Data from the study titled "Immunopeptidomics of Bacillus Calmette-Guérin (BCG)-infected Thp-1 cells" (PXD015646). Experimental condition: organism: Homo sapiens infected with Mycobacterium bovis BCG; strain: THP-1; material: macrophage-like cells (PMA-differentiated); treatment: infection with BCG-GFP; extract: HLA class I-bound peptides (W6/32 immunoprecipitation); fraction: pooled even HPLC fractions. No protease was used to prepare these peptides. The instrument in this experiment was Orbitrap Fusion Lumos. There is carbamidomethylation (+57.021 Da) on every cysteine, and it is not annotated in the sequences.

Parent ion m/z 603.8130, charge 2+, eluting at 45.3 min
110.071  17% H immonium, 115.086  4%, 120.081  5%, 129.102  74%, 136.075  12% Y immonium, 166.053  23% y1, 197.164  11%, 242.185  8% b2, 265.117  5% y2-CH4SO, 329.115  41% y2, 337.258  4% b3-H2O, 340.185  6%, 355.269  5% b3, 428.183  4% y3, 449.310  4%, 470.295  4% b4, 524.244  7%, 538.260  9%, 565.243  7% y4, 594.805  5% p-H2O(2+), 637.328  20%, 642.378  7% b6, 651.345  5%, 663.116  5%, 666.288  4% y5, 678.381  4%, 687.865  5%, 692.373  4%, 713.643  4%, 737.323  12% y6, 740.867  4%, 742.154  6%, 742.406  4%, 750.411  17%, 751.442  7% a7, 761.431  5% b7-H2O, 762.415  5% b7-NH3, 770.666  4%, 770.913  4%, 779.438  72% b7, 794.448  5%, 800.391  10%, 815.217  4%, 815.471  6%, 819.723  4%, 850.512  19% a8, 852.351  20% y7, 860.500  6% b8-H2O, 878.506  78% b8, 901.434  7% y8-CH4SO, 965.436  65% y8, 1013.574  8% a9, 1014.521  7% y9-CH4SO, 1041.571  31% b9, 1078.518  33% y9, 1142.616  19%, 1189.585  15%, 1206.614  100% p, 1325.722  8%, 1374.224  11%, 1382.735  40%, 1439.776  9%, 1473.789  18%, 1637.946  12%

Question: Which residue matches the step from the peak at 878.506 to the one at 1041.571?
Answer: The interval measures 163.065 and matches tyrosine (Y), residue mass 163.063.

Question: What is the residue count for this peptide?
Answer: Number of residues: 10.

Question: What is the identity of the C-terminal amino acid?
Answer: M (methionine).

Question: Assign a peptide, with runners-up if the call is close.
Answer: KLLDATHVYM[+15.9949] (confident, 99%)

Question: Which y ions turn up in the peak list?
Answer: y1, y2, y3, y4, y5, y6, y7, y8 and y9.

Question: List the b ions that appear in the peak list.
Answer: b2, b3, b4, b6, b7, b8 and b9.

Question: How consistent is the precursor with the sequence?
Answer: Against the calculated m/z of 603.8130, the error is 0.0 ppm.